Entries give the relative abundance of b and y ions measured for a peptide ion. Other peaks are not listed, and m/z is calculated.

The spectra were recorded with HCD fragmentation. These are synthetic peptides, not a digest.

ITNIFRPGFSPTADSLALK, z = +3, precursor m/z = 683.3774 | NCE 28
- 147.113 ... 5 y1
- 215.139 ... 23 b2
- 260.197 ... 6 y2
- 329.182 ... 13 b3
- 331.234 ... 4 y3
- 373.221 ... 1 b6 2+
- 442.266 ... 4 b4
- 444.318 ... 1 y4
- 458.261 ... 22 y9 2+
- 501.777 ... 3 y10 2+
- 523.793 ... 1 b9 2+
- 531.350 ... 7 y5
- 567.309 ... 2 b10 2+
- 615.835 ... 1 b11 2+
- 646.377 ... 4 y6
- 652.348 ... 5 y13 2+
- 666.359 ... 1 b12 2+
- 717.414 ... 7 y7
- 730.399 ... 8 y14 2+
- 745.436 ... 3 b6
- 802.907 ... 1 b15 2+
- 803.933 ... 62 y15 2+
- 818.462 ... 7 y8
- 859.449 ... 1 b16 2+
- 860.475 ... 25 y16 2+
- 894.968 ... 1 b17 2+
- 899.510 ... 1 b8
- 915.515 ... 15 y9
- 917.497 ... 100 y17 2+
- 968.020 ... 47 y18 2+
- 1002.547 ... 3 y10
- 1046.578 ... 3 b9
- 1133.610 ... 7 b10
- 1303.689 ... 6 y13
- 1606.859 ... 1 y15

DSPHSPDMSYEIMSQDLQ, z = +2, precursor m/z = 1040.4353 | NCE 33
- 147.076 ... 100 y1
- 260.160 ... 45 y2
- 375.187 ... 12 y3
- 437.178 ... 23 b4
- 503.246 ... 8 y4
- 524.210 ... 54 b5
- 559.216 ... 8 b10 2+
- 590.278 ... 9 y5
- 621.263 ... 3 b6
- 623.738 ... 41 b11 2+
- 680.280 ... 15 b12 2+
- 721.319 ... 7 y6
- 736.290 ... 16 b7
- 867.330 ... 18 b8
- 954.362 ... 20 b9
- 967.401 ... 2 b17 2+
- 1117.426 ... 12 b10
- 1246.468 ... 55 b11
- 1359.552 ... 33 b12
- 1490.593 ... 9 b13

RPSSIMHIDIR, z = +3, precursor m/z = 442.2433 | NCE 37
- 175.119 ... 44 y1
- 288.203 ... 100 y2
- 403.230 ... 13 y3
- 428.225 ... 20 b4
- 516.314 ... 14 y4
- 519.263 ... 4 b9 2+
- 541.309 ... 21 b5
- 653.373 ... 16 y5
- 672.350 ... 29 b6
- 784.413 ... 4 y6
- 809.409 ... 4 b7

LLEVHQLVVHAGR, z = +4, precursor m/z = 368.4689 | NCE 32
- 175.119 ... 22 y1
- 220.622 ... 67 y4 2+
- 227.175 ... 7 b2
- 232.140 ... 19 y2
- 270.156 ... 13 y5 2+
- 303.178 ... 96 y3
- 319.690 ... 4 y6 2+
- 339.530 ... 41 y9 3+
- 356.218 ... 1 b3
- 360.706 ... 1 b6 2+
- 372.553 ... 7 y10 3+
- 376.232 ... 4 y7 2+
- 415.567 ... 1 y11 3+
- 440.236 ... 100 y4
- 453.261 ... 2 y12 3+
- 508.791 ... 27 y9 2+
- 539.305 ... 63 y5
- 558.325 ... 3 y10 2+
- 622.847 ... 2 y11 2+
- 638.373 ... 38 y6
- 720.404 ... 15 b6
- 751.457 ... 39 y7
- 833.488 ... 1 b7
- 879.516 ... 34 y8
- 1016.575 ... 2 y9

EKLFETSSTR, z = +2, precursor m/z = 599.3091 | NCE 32
- 175.119 ... 5 y1
- 258.145 ... 14 b2
- 276.167 ... 2 y2
- 363.199 ... 4 y3
- 371.229 ... 34 b3
- 414.198 ... 1 y7 2+
- 450.231 ... 12 y4
- 461.729 ... 1 b8 2+
- 470.740 ... 1 y8 2+
- 518.297 ... 5 b4
- 534.788 ... 16 y9 2+
- 551.278 ... 39 y5
- 647.340 ... 2 b5
- 680.321 ... 53 y6
- 748.388 ... 1 b6
- 827.389 ... 100 y7
- 835.420 ... 1 b7
- 922.452 ... 3 b8
- 940.473 ... 88 y8
- 1068.568 ... 1 y9